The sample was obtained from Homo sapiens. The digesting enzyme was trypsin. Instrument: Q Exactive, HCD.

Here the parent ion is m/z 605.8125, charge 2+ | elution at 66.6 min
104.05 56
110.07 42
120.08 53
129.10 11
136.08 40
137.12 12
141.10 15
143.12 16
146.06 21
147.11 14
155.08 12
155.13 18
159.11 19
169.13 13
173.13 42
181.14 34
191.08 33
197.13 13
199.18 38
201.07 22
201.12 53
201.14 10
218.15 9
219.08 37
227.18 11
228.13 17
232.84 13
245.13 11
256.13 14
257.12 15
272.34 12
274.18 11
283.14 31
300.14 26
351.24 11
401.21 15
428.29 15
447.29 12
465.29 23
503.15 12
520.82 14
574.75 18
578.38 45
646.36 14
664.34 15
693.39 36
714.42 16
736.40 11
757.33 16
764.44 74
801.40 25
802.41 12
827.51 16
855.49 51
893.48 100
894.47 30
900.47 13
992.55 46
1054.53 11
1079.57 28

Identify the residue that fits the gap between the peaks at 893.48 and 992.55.
Subtraction gives 99.07, which matches the residue mass of valine (V) (99.07).

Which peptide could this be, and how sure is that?
MSVEADINGLR(+6.02)
Match confidence: very high

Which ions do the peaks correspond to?
immonium M 104.05
y1 181.14
a2 191.08
b2-H2O 201.07
b2 219.08
b3-H2O 300.14
y3 351.24
y4 465.29
y5 578.38
y6 693.39
y7 764.44
y8 893.48
y9 992.55
y10 1079.57

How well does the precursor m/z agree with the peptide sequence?
We calculate m/z 605.8132, so the error is -1.2 ppm.

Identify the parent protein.
Keratin, type I cytoskeletal 14 (KRT14, P02533), residues 212 to 222 (not unique: other genes encoding it, 1).

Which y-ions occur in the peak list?
y1, y3, y4, y5, y6, y7, y8, y9 and y10.